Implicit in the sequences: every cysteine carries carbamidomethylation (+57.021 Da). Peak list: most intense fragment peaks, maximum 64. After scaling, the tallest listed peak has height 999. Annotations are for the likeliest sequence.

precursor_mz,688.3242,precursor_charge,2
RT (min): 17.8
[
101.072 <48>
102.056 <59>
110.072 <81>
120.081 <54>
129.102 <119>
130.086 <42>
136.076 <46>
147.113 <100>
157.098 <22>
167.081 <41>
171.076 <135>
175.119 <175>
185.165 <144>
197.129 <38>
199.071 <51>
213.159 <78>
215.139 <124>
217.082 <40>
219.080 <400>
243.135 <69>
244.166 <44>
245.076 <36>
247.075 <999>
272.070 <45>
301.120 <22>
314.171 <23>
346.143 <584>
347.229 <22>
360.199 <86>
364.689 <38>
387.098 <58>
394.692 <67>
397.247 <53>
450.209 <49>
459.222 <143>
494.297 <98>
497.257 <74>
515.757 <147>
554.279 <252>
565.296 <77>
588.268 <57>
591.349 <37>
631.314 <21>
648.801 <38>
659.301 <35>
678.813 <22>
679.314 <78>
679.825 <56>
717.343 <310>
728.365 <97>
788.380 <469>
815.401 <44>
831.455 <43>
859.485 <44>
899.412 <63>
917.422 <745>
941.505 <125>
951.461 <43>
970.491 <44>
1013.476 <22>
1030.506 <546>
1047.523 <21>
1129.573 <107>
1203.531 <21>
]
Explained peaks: 175.119 -> y1; 360.199 -> y3; 497.257 -> y4; 554.279 -> y5; 717.343 -> y6; 788.380 -> y7; 394.692 -> y7²⁺; 917.422 -> y8; 1030.506 -> y9; 515.757 -> y9²⁺; 1129.573 -> y10; 565.296 -> y10²⁺; 247.075 -> b2; 346.143 -> b3; 588.268 -> b5; 659.301 -> b6; 899.412 -> y8-H2O; 450.209 -> y8-H2O²⁺; 1013.476 -> y9-NH3; 219.080 -> a2; 631.314 -> a6; 679.314 -> precursor-H2O²⁺; 185.165 -> VI-CO internal; 213.159 -> VI internal; 215.139 -> IE-CO internal; 243.135 -> IE internal; 314.171 -> IEA internal; 101.072 -> imm. Q; 102.056 -> imm. E; 110.072 -> imm. H; 136.076 -> imm. Y
Best match: DMVIEAYGHGQR
Probability: 99%
Runners-up: none close
PTMs: none; Calculated mass: 1374.6350 Da; Matched intensity: 77%; Bond coverage: 9 of 11; Species: Homo sapiens; Observed mass: 1374.634 Da

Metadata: Material from Homo sapiens was analysed. Sample conditions: run type: fraction series; strain: Hep3B; material: cells; health: hepatocellular carcinoma; method: Q Exactive, data-dependent LC-MS/MS; fraction: fraction 22. Fragmentation | HCD.